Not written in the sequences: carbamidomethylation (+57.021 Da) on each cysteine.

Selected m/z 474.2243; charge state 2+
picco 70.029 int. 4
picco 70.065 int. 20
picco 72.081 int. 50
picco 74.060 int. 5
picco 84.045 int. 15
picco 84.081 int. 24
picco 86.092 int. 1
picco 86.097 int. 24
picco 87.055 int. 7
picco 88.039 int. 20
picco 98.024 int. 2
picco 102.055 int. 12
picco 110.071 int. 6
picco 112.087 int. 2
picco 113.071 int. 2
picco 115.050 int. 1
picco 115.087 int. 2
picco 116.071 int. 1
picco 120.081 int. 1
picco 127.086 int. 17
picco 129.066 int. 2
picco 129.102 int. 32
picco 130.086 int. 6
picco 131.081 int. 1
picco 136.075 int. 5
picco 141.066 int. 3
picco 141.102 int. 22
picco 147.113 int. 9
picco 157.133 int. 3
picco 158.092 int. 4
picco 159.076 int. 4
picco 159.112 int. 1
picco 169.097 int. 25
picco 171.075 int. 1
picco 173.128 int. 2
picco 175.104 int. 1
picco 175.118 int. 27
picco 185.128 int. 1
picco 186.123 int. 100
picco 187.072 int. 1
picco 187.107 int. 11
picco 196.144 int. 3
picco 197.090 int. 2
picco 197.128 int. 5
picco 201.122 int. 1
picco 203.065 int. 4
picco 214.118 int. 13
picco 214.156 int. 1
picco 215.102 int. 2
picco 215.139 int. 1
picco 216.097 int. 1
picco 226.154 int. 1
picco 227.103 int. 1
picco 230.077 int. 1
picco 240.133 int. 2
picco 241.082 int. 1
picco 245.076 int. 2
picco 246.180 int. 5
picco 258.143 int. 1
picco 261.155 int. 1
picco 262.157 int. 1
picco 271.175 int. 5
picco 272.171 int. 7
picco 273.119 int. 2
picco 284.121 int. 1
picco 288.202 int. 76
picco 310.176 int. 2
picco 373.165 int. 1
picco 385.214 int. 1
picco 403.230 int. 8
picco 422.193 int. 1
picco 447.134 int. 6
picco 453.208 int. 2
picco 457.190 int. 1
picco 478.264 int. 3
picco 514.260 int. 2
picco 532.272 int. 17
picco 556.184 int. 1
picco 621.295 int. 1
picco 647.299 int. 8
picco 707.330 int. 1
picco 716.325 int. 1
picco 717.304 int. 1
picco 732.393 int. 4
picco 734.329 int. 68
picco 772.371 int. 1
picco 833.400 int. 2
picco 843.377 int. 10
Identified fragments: 72.081 (immonium V) | 84.045 (immonium E-H2O) | 86.097 (immonium L/I) | 87.055 (a1) | 88.039 (immonium D) | 102.055 (immonium E) | 112.087 (immonium R-NH3) | 158.092 (y1-NH3) | 159.112 (internal VS-CO) | 169.097 (internal VS-H2O) | 175.118 (y1) | 186.123 (a2) | 187.107 (internal VS) | 197.090 (b2-NH3) | 203.065 (internal SD) | 214.118 (b2) | 245.076 (internal DE) | 271.175 (y2-NH3) | 284.121 (b3-NH3) | 288.202 (y2) | 385.214 (y3-H2O) | 403.230 (y3) | 447.134 (internal SDED) | 514.260 (y4-H2O) | 532.272 (y4) | 647.299 (y5) | 716.325 (y6-H2O) | 717.304 (y6-NH3) | 734.329 (y6) | 833.400 (y7)
Putative peptide: NVSDEDLR [99%]
Modifications: none
Theoretical neutral mass: 946.4356 Da
Error: -1.6 ppm
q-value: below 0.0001
Neutral mass: 946.434 Da
Order not shown by the fragments: none

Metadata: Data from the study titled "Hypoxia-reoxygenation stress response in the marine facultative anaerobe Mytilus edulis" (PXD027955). This sample is of Mytilus edulis origin. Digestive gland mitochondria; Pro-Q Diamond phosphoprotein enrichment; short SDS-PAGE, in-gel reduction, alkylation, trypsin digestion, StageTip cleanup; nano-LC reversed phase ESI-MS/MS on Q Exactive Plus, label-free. Experimental condition: material: digestive gland mitochondria; extract: phosphoprotein enrichment; treatment: hypoxia-reoxygenation (10 min anoxia, 15 min reoxygenation). The digest was prepared with trypsin.